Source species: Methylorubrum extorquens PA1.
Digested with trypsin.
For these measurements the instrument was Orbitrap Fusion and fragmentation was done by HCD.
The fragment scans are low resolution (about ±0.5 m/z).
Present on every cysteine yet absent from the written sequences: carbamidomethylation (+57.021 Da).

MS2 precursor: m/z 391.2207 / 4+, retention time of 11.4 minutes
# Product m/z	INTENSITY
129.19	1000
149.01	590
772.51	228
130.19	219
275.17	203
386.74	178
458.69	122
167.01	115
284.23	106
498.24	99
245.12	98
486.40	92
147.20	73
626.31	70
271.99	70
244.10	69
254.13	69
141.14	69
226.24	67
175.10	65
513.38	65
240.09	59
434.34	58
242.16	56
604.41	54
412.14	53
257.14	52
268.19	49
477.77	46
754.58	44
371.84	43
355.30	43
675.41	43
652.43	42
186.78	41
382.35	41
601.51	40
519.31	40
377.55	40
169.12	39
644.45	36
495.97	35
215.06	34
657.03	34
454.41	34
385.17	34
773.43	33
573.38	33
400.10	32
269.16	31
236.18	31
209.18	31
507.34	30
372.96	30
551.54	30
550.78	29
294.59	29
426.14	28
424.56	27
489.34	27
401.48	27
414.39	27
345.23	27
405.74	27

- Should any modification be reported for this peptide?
  The answer is no.

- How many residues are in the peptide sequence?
  Residue count: 14.

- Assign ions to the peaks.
  y1 147.20; y4 489.34; y4++ 245.12; y5 604.41; y6 675.41; y7 772.51; y1-H2O 129.19; y2 or b5++ 275.17; y7 M+1 773.43

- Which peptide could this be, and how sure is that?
  MKTTSLKPADVDKK
Probability correct: 0.99

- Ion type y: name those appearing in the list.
  y1, y4, y5, y6 and y7.

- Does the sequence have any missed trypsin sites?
  2 missed, following K2 and K13.

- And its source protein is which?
  Large ribosomal subunit protein uL13 (rplM, A9W605), residues 1 to 14.